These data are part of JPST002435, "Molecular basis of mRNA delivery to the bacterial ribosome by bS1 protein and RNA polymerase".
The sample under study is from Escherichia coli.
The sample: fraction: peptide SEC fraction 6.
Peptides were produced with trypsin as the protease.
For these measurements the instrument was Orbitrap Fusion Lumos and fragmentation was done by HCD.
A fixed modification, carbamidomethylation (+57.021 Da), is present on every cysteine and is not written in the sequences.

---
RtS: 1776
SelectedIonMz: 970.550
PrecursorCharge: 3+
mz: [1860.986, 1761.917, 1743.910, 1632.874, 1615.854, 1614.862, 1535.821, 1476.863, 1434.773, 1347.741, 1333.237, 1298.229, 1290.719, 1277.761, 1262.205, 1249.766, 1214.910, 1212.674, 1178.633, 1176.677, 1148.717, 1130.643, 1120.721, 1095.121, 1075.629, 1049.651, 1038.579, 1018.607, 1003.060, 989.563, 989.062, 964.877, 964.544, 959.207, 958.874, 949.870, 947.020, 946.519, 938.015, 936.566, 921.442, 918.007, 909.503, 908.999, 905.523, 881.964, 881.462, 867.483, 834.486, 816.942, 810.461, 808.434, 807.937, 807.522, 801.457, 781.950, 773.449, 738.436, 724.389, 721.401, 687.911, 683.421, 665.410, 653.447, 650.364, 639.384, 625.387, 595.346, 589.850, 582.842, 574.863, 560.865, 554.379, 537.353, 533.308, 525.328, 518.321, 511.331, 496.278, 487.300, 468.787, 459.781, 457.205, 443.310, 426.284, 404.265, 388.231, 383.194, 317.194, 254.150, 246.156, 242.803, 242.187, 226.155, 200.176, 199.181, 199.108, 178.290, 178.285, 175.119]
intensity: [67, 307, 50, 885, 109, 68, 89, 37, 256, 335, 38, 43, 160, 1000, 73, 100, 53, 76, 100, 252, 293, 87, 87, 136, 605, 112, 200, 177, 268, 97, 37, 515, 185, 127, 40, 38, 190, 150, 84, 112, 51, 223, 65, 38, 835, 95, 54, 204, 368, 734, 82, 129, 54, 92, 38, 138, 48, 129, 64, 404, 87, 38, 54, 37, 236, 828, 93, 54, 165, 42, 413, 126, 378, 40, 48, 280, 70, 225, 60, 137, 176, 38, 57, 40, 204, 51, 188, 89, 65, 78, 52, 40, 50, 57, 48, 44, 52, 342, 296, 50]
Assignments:
ion	m/z
y1+	175.119
y2+	246.156
y3+	317.194
y4+	388.231
y5+	487.300
y6+	650.364
y7+	721.401
y8+	834.486
y9+	905.523
y10+	1018.607
y11+	1075.629
y12+	1176.677
y13+	1290.719
y14+	1347.741
y15+	1434.773
y16+	1535.821
y17+	1632.874
y17++	816.942
y18+	1761.917
y18++	881.462
y19+	1860.986
y24++	1178.633
b4+	426.284
b5+	554.379
b8+	807.522
b8++	404.265
b9+	936.566
b9++	468.787
b10+	1049.651
b10++	525.328
b11+	1148.717
b11++	574.863
b12+	1277.761
b12++	639.384
b13++	687.911
b14++	738.436
b15++	781.950
b16++	810.461
b17++	867.483
b18++	918.007
b19++	946.519
b20++	1003.060
b21++	1038.579
b22++	1095.121
b23++	1130.643
y17-H2O+	1614.862
y17-NH3+	1615.854
y17-H2O++	807.937
y17-NH3++	808.434
y18-H2O+	1743.910
b5-NH3+	537.353
b9-H2O++	459.781
b16-H2O++	801.457
b18-H2O++	908.999
a11+	1120.721
a12+	1249.766
parent-H2O+++	964.544
parent-NH3+++	964.877
int(PT)	199.108
int(KP)	226.155
int(LK)	242.187
int(PGV)	254.150
int(PGVE)	383.194
int(PTSGN)	457.205
int(PGVEL)	496.278
int(PGVELV)	595.346
y18++ isotope	881.964
b18-H2O++ isotope	909.503
b19++ isotope	947.020
Sequence: RGVLKPGVELVEPTSGNTGIALAYVAAAR
Est. probability: 0.99
Other candidates: none found
Elemental formula: C129H217N37O39
Calculated monoisotopic mass: 2908.6134 Da
Matched intensity: 85%
Cleavages seen: 23 of 28
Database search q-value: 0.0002
Source protein: Cysteine synthase A (cysK, P0ABK6)
Position in protein: 56-84